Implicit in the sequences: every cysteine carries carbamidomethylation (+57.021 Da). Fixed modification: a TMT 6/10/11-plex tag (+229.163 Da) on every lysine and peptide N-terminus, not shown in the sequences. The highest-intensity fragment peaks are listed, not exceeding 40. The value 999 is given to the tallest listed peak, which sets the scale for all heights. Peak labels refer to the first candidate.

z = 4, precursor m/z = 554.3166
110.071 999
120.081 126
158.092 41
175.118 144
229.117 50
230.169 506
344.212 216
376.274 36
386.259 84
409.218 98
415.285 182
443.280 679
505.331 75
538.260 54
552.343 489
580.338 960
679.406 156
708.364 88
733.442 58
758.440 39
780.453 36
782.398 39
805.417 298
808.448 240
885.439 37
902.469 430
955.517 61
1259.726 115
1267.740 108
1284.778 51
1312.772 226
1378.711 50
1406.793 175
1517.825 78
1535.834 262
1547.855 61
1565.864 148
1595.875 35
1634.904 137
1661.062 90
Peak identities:
| m/z | ion |
|---|---|
| 175.118 | y1+ +R |
| 409.218 | y3+ +SF |
| 538.260 | y4+ +E |
| 708.364 | y6+ +GI |
| 805.417 | y7+ +P |
| 902.469 | y8+ +P |
| 1259.726 | y9+ +K |
| 1406.793 | y10+ +F |
| 1535.834 | y11+ +E |
| 1634.904 | y12+ +V |
| 344.212 | b1+ +N |
| 443.280 | b2+ +V |
| 580.338 | b3+ +H |
| 679.406 | b4+ +V |
| 808.448 | b5+ +E |
| 955.517 | b6+ +F |
| 1312.772 | b7+ +K |
| 158.092 | y1-NH3+ |
| 885.439 | y8-NH3+ |
| 1517.825 | y11-H2O+ |
| 415.285 | a2+ |
| 552.343 | a3+ |
| 780.453 | a5+ |
| 1284.778 | a7+ |
| 229.117 | int VE |
| 505.331 | int FK |
| 733.442 | int VEFK |
| 110.071 | H immonium |
| 120.081 | F immonium |
| 230.169 | whole tag |
Potential peptides:
1. NVHVEFKPPGIESFR (confidence 99%)
Modified residues: only the fixed ones | Molecular formula: C97[13C]8H162N24[15N]2O26 | Mass error: +0.5 ppm | Source protein: Nck-associated protein 1 homolog (napA, A7RU46) | Residues: 652-666 | Protein's organism: Nematostella vectensis | Order not shown by the fragments: G10-I11, S13-F14

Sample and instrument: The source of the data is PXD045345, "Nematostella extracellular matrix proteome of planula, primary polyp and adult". The analysed material came from Nematostella vectensis. The digestion used trypsin. The data come from Q Exactive.